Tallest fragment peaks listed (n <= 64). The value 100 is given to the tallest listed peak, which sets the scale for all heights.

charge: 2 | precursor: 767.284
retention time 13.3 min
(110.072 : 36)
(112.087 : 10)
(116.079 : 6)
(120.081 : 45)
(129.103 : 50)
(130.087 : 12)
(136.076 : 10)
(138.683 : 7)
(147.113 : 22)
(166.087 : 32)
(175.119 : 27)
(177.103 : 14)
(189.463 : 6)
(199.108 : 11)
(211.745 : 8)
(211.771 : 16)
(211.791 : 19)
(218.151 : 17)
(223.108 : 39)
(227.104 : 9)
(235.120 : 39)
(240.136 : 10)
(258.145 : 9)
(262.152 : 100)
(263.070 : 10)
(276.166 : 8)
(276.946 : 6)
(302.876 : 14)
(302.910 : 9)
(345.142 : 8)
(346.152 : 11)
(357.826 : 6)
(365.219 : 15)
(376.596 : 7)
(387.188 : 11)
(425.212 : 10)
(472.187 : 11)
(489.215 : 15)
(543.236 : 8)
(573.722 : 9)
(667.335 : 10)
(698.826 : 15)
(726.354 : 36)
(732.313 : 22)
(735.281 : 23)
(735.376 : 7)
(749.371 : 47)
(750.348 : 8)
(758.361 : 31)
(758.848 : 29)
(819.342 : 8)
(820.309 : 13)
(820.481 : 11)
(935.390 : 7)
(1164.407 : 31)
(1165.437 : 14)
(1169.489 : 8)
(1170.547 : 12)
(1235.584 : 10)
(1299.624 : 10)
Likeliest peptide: KEESEESDDDM(+15.99)GF - almost certain
Modifications: oxidation on M11; Molecular formula: C60H88N14O31S; Monoisotopic mass: 1532.5461 Da; Share of listed intensity explained: 19%; Backbone bonds with an ion: 6 of 12; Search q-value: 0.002; Precursor neutral mass: 1532.553 Da; Specificity: one end was not made by the enzyme
Fragment annotation:
ion	m/z
y1	166.087
y2	223.108
b2	258.145
b3	387.188
b6	732.313
b7	819.342
b2-H2O	240.136
precursor-CH4SO++	735.281
imm. F	120.081

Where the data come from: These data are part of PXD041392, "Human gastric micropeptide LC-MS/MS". Source organism: Homo sapiens. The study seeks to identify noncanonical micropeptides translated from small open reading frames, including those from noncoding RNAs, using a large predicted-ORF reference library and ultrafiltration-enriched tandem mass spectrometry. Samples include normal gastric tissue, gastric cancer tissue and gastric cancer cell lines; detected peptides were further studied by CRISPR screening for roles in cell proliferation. Digestion enzyme: trypsin. The instrument in this experiment was Orbitrap Fusion Lumos; ions were fragmented by HCD.